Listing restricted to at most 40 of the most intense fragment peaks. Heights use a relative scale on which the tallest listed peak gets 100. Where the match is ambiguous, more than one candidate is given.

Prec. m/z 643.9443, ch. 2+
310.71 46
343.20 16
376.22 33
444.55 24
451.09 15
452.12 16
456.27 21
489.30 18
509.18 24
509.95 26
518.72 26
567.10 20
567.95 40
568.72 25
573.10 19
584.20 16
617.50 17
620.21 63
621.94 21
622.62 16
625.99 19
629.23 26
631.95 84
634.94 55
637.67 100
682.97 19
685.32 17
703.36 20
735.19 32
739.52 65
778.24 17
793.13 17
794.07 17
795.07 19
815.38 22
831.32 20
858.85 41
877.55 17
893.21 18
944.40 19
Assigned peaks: b1 343.20, y1 376.22, b2 456.27, y2 489.30, b3 584.20, prec-H2O++ 634.94, b4 685.32, y4 703.36, y5 831.32, y6 944.40
Best hit: (+229.16)-LLQTILK(+229.16)
ID confidence: 65%
Also possible: (+229.16)-LIQTLIK(+229.16) (prob. 30%)
The sequence fits with Ile and with Leu.

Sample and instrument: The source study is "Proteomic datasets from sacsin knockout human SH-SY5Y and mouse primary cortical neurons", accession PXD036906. Source organism: Mus musculus. Proteins were proteolysed with trypsin. The experiment used CID for fragmentation. Fragment m/z values are accurate only to about 0.5.